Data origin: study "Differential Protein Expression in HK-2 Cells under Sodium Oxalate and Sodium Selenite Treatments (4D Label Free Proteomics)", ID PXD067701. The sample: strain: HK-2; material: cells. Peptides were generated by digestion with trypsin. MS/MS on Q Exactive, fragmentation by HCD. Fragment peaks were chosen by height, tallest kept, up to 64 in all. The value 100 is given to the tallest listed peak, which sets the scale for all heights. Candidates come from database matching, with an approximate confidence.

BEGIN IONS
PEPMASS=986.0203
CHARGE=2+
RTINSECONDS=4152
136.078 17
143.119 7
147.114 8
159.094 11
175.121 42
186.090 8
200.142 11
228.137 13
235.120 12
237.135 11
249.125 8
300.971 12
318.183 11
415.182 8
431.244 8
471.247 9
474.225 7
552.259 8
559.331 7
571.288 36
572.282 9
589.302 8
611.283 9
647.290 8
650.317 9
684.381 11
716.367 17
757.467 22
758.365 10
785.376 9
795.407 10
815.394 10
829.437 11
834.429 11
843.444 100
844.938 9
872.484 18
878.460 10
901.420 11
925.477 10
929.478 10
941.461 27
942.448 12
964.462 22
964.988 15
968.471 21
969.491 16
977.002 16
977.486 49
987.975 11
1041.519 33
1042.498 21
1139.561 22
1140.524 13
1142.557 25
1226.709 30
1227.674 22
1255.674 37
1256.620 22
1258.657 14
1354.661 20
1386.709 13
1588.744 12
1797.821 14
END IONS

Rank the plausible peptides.
GIDPPHVLTPEMIPPSDR [0.98]

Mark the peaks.
143.119 (a(2)) | 175.121 (y(1)) | 431.244 (internal-PPHV) | 474.225 (y(4)) | 571.288 (y(5)) | 684.381 (y(6)) | 716.367 (b(7)) | 815.394 (y(7)) | 834.429 (y(15)-H2O^2) | 843.444 (y(15)^2) | 977.002 (p-H2O^2) | 977.486 (p-NH3^2) | 1041.519 (y(9)) | 1142.557 (y(10))

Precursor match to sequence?
The calculated m/z equals 986.0039; accordingly, the error equals +16.7 ppm.